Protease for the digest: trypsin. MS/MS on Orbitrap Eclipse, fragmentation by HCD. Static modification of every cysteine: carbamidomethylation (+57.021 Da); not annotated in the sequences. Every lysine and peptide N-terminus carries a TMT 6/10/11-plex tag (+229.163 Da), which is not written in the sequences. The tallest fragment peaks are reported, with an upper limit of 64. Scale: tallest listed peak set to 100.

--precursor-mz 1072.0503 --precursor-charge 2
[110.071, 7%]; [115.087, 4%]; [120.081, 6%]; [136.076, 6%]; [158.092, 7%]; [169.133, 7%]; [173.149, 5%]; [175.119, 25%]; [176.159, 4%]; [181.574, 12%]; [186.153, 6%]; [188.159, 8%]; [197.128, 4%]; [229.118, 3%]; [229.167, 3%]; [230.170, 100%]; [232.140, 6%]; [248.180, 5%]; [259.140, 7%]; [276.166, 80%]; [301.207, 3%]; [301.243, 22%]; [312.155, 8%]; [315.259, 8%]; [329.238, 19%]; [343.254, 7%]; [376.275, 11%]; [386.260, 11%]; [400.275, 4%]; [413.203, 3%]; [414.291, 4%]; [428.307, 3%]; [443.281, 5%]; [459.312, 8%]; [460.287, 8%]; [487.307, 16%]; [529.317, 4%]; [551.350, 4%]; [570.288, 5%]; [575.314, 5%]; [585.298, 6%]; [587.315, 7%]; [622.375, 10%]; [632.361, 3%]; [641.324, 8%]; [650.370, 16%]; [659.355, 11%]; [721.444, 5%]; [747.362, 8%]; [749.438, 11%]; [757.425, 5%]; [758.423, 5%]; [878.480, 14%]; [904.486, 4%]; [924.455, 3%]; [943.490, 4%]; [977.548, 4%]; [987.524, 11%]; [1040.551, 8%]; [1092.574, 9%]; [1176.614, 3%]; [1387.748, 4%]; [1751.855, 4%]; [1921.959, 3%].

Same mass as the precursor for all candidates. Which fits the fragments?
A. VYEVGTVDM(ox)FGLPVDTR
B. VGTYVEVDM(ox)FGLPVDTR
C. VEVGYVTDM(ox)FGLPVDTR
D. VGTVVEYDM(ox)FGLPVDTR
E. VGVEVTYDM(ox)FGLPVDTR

Select B (VGTYVEVDM(ox)FGLPVDTR). A count of matched b and y ions gives 9 for A, 14 for B, 8 for C, 10 for D and 9 for E.

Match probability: 99%
Fragment annotation: 120.081 [immonium F]; 136.076 [immonium Y]; 158.092 [y1-NH3]; 169.133 [internal-PV-CO]; 175.119 [y1]; 197.128 [internal-PV]; 229.118 [internal-VE]; 230.170 [tag ion]; 259.140 [y2-NH3]; 276.166 [y2]; 301.243 [a1]; 312.155 [internal-PVD]; 329.238 [b1]; 386.260 [b2]; 413.203 [internal-PVDT]; 459.312 [a3]; 487.307 [b3]; 570.288 [y5-NH3]; 587.315 [y5]; 622.375 [a4]; 632.361 [b4-H2O]; 650.370 [b4]; 721.444 [a5]; 747.362 [y13 2+]; 749.438 [b5]; 757.425 [y7]; 878.480 [b6]; 904.486 [y8]; 977.548 [b7]; 987.524 [y9-CH4SO]; 1092.574 [b8]